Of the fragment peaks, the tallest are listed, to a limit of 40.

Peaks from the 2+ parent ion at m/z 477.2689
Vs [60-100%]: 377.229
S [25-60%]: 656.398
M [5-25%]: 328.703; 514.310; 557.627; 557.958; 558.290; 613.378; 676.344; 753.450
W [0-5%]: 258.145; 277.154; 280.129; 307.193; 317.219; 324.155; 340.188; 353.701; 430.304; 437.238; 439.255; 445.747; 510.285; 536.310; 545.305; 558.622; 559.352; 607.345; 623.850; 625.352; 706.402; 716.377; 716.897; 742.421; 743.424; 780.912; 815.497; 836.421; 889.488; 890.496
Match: EAPPELVAK
ID confidence: confident, 99%
Modified residues: none; Calculated mass: 952.5229 Da; Observed mass: 952.523 Da; Stretches of unproven order: E1-A2, P4-E5, V7-K9
Assignments: b3-H2O (280.13); y3 (317.22); int PPE (324.16); y6++ (328.70); int PEL (340.19); y7++ (377.23); y4 (430.30); int PPEL (437.24); int PELV (439.26); int PPELV (536.31); int PPELVA (607.35); y6 (656.40); y7 (753.45)

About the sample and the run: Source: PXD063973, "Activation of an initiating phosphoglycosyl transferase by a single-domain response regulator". The sample was obtained from Myxococcus xanthus DK 1622. Experimental condition: strain: DK1622 background; material: cells. The proteins had been digested by trypsin. Data were collected with HCD fragmentation on Orbitrap Exploris 480.